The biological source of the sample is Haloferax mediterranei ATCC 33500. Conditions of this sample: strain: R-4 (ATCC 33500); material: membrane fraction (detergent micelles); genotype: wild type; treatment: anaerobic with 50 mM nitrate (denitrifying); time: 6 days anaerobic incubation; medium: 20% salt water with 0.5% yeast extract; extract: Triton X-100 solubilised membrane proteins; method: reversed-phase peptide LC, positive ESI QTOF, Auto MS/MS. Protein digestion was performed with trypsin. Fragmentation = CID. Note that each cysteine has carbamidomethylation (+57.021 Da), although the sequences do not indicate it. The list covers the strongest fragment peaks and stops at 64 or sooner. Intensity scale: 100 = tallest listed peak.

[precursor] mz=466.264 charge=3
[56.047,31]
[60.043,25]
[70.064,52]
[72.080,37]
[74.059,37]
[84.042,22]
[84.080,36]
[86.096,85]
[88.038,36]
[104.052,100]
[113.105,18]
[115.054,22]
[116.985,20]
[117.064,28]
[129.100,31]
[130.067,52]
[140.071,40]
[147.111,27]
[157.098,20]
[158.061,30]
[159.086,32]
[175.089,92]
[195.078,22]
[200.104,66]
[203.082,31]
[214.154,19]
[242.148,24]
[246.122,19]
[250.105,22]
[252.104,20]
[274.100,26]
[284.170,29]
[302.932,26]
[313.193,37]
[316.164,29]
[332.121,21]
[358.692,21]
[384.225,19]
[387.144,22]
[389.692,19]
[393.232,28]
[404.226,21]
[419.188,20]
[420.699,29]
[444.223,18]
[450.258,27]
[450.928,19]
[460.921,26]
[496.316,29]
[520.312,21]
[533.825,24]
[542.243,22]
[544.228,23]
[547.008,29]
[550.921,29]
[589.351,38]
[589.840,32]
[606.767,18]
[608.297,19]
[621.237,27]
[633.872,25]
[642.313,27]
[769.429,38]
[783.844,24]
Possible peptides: {"MAQIALSWVLHK": "99%"}
Mods: none | Monoisotopic mass: 1395.7697 Da | Explained intensity: 34% | From protein: Aldo/keto reductase (HFX_1244, I3R3Z7) | Protein's organism: Haloferax mediterranei | Observed mass: 1395.770 Da
Assigned peaks:
147.111  y1
74.059  y1^2
284.170  y2
496.316  y4
769.429  y6
533.825  y9^2
203.082  b2
444.223  b4
129.100  y1-H2O
175.089  a2
60.043  immonium S
72.080  immonium V
84.042  immonium Q-NH3
84.080  immonium K-NH3
86.096  immonium L/I
104.052  immonium M